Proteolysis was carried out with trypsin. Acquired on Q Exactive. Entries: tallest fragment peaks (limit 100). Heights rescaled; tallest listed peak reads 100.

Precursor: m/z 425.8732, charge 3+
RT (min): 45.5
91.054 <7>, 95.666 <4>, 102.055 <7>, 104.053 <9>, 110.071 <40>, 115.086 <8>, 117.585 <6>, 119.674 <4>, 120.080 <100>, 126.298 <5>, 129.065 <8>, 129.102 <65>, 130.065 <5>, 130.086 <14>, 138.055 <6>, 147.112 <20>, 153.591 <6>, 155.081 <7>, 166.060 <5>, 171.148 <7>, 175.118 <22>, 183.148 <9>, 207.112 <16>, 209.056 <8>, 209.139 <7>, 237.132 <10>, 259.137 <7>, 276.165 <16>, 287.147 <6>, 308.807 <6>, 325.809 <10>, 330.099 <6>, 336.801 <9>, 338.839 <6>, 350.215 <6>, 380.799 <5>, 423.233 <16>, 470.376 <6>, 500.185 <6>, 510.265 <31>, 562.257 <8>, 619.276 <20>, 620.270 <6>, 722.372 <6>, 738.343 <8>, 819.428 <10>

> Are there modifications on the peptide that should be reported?
No, nothing to report.

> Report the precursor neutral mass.
Multiplying (m/z − 1.00728) by 3 gives a neutral mass of 1274.598 Da.

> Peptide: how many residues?
10 residues long.

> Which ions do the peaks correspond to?
175.118: y1+ +R
276.165: y2+ +T
423.233: y3+ +F
510.265: y4+ +S
562.257: b4+
619.276: b5+ +G
259.137: y2-NH3+
287.147: b2-NH3+
102.055: imm E
120.080: imm F

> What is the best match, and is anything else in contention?
1) FREEGFSFTR	99%

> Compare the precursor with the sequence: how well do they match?
Expected m/z 425.8754; deviation -5.2 ppm.